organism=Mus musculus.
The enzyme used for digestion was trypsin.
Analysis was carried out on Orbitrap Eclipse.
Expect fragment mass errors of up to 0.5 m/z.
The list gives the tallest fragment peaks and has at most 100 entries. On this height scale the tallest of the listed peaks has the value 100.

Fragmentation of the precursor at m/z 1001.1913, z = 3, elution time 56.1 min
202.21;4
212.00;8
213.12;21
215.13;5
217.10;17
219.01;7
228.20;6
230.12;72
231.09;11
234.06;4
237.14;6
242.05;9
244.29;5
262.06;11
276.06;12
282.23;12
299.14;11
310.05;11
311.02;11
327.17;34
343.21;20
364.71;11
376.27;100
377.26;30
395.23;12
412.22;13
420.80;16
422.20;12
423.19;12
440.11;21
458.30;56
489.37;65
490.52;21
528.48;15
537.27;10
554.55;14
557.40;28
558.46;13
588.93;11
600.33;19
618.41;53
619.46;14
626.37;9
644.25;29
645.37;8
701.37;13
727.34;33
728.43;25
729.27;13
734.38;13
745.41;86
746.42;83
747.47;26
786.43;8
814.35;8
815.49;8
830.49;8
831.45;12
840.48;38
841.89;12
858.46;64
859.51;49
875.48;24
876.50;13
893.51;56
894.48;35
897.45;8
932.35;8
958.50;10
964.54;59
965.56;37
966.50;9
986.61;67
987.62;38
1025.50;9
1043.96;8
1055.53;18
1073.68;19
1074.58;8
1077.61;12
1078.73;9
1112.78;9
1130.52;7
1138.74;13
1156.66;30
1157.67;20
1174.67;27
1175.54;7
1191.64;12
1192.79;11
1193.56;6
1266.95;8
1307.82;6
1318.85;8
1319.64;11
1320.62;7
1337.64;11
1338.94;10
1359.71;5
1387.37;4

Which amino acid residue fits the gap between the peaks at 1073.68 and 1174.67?
That is a gap of 100.99, so it matches threonine (T) (residue mass 101.05).

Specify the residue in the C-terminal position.
That is lysine (K).

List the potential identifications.
(+229.16)-LDVSTLQSTYM(+15.99)NPDNLAFQEIK(+229.16) [99%]

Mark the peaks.
m/z 343.21: b_1
m/z 376.27: y_1
m/z 377.26: y_1 M+1
m/z 458.30: b_2
m/z 489.37: y_2
m/z 490.52: y_2 M+1
m/z 557.40: b_3
m/z 558.46: b_3 M+1
m/z 618.41: y_3
m/z 619.46: y_3 M+1
m/z 626.37: b_4-H2O
m/z 644.25: b_4
m/z 645.37: b_4 M+1
m/z 727.34: b_5-H2O
m/z 745.41: b_5
m/z 746.42: y_4
m/z 747.47: y_4 M+1
m/z 830.49: a_6
m/z 840.48: b_6-H2O
m/z 858.46: b_6
m/z 875.48: y_5-H2O
m/z 893.51: y_5
m/z 894.48: y_5 M+1
m/z 964.54: y_6
m/z 965.56: y_6 M+1
m/z 986.61: b_7
m/z 987.62: b_7 M+1
m/z 1073.68: b_8
m/z 1074.58: b_8 M+1
m/z 1077.61: y_7
m/z 1078.73: y_7 M+1
m/z 1156.66: b_9-H2O
m/z 1157.67: b_9-H2O M+1
m/z 1174.67: b_9
m/z 1175.54: b_9 M+1
m/z 1191.64: y_8
m/z 1319.64: b_10-H2O
m/z 1337.64: b_10

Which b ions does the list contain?
b1, b2, b3, b4, b5, b6, b7, b8, b9 and b10.

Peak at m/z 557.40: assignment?
m/z 557.40: b_3, the first 3 residues (LDV), charge 1+.

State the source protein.
Sucrase-isomaltase, intestinal (Mgam, A0A571BF69), residues 2645 to 2666.